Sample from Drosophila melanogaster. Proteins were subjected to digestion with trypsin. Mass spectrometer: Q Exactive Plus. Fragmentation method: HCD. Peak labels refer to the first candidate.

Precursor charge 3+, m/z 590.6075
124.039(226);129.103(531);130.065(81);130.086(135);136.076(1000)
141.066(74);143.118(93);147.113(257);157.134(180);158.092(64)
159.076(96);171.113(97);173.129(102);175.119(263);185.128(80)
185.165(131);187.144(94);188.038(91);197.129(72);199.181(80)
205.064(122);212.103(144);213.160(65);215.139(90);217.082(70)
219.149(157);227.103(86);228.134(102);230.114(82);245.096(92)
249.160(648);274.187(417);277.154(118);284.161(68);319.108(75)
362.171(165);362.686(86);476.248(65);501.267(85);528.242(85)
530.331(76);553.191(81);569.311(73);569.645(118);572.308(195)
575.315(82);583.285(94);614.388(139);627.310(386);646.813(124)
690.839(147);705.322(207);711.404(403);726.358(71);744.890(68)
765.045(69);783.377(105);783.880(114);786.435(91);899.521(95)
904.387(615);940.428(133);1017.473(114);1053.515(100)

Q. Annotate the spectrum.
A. 175.12 is y1 +R; 274.19 is y2 +V; 476.25 is y4 +SD; 575.32 is y5 +V; 940.43 is y7 +C(+125.05)H; 1053.52 is y8 +I; 690.84 is y11²⁺ +AQQ; 726.36 is y12²⁺ +A; 783.38 is y13²⁺ +N; 205.06 is b2 +GM(+15.99); 319.11 is b3 +N; 158.09 is y1-NH3; 230.11 is y4-NH3²⁺; 646.81 is y10-NH3²⁺; 141.07 is b2-CH4SO; 783.88 is y13²⁺ isotope

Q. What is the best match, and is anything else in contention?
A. GM(+15.99)NAAQQIC(+125.05)HVSDVR
Match confidence: firm, 99%

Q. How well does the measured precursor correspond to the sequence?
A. A theoretical m/z of 590.6068 puts the error at +1.2 ppm.